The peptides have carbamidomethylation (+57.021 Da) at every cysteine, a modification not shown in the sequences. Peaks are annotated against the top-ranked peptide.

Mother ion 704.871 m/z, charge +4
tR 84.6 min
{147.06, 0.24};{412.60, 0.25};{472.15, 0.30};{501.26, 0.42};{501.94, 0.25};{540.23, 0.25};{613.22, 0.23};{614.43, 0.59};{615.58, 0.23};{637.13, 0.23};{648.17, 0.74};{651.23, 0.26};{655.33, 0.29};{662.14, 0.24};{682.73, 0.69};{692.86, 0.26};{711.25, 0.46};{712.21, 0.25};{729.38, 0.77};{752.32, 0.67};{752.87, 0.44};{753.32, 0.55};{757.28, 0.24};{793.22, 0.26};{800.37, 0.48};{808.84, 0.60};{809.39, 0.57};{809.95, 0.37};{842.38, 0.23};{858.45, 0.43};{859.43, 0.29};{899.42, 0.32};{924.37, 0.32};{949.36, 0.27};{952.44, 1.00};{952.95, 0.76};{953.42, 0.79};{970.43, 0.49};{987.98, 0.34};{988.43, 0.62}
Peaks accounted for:
- 729.38: y6
- 952.95: y17 2+
- 752.32: y13 2+
- 988.43: y18 2+
- 808.84: y14 2+
- 614.43: y5
- 970.43: b11
- 800.37: y7
- 858.45: y15 2+
- 501.26: y4
- 899.42: y8
- 924.37: y16 2+
- 472.15: a5
- 651.23: y11 2+
- 501.94: y13 3+
- 147.06: y1
- 842.38: b9
- 615.58: y5 M+1
Potential peptides:
1. SGLQNAASIAGMVLTTECIVADLPEKK - 99%
Molecular formula: C120H206N32O41S2; Theoretical neutral mass: 2815.4460 Da; Intensity explained: 47%; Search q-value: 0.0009; Precursor neutral mass: 2815.455 Da; Stretches of unproven order: S1-I9, E17-I19, P24-K26

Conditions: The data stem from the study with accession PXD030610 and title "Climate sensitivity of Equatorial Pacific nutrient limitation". Recorded for this sample: organism: marine plankton community; material: filtered near-surface seawater particles. The peptides come from proteins digested with trypsin. Spectra were recorded on Orbitrap Fusion using HCD fragmentation. Low-resolution MS/MS; allow 0.5 m/z on fragment masses.